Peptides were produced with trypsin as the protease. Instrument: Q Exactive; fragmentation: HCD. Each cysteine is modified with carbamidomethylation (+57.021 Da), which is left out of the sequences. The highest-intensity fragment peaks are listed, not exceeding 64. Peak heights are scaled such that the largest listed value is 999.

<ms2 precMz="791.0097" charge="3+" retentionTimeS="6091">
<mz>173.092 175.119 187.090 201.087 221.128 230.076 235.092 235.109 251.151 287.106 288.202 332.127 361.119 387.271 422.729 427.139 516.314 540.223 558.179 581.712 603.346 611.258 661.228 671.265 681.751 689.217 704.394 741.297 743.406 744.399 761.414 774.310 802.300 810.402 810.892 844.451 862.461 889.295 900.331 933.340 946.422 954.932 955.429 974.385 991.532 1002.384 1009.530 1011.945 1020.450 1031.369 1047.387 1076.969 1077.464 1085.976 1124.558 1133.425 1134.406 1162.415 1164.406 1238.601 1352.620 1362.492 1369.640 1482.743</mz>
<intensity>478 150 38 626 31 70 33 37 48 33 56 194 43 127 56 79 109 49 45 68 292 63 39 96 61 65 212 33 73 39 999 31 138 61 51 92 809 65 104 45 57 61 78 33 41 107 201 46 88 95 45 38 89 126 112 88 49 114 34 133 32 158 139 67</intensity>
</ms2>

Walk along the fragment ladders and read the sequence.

For precursor m/z 791.0097 and charge 3+: neutral mass 2370.007 Da.

With water plus a proton (19.018) as the starting point, the y ladder from the C-terminus reads:
y1 175.119: +156.101 = R
y2 288.202: +113.083 = L/I
y3 387.271: +99.069 = V
y4 516.314: +129.043 = E
y5 603.346: +87.032 = S
y6 704.394: +101.048 = T
y7 761.414: +57.020 = G
y8 862.461: +101.047 = T
y9 1009.530: +147.069 = F
y10 1124.558: +115.028 = D
y11 1238.601: +114.043 = N
y12 1369.640: +131.039 = M
Subtracting the last y ion from MH+: 1001.37 = residues left unassigned

b ions: N-terminus first, starting mass one proton (1.007):
b2 201.087: +200.080 = a gap that fits A + E (order open)
b3 332.127: +131.040 = M
b ion 889.295: +557.168 = residues left unassigned
b ion 1002.384: +113.089 = L/I
b ion 1133.425: +131.041 = M
b ion 1362.492: +229.067 = a gap that fits D + N (order open)

Together the steps give [gap 200.080]M[gap 557.168]LMNDFTGTSEVLR, with each open stretch written as its mass. Each L may be isoleucine.

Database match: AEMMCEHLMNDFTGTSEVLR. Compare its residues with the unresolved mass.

AE weighs 200.080, for the gap of 200.080.
MC(cam)EH weighs 557.173, for the gap of 557.168.
Whole peptide: calculated 2370.011 Da, measured 2370.007.

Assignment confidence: 99%
Peak assignments: a2 (173.092), y1 (175.119), b2 (201.087), int. ND (230.076), int. HL (251.151), y2 (288.202), b3 (332.127), int. MND (361.119), y3 (387.271), y8-H2O²⁺ (422.729), int. CEH (427.139), y4 (516.314), int. CEHL (540.223), int. MCEH (558.179), y5 (603.346), b11²⁺ (681.751), y6 (704.394), y7-H2O (743.406), y7 (761.414), y14²⁺ (810.402), y8-H2O (844.451), y8 (862.461), b7 (889.295), y16-NH3²⁺ (946.422), y16²⁺ (954.932), y16²⁺ 13C (955.429), a8 (974.385), b8 (1002.384), y9 (1009.530), y17-NH3²⁺ (1011.945), y17²⁺ (1020.450), y18-H2O²⁺ (1076.969), y18-NH3²⁺ (1077.464), y18²⁺ (1085.976), y10 (1124.558), b9 (1133.425), y11 (1238.601), y12-NH3 (1352.620), b11 (1362.492), y12 (1369.640)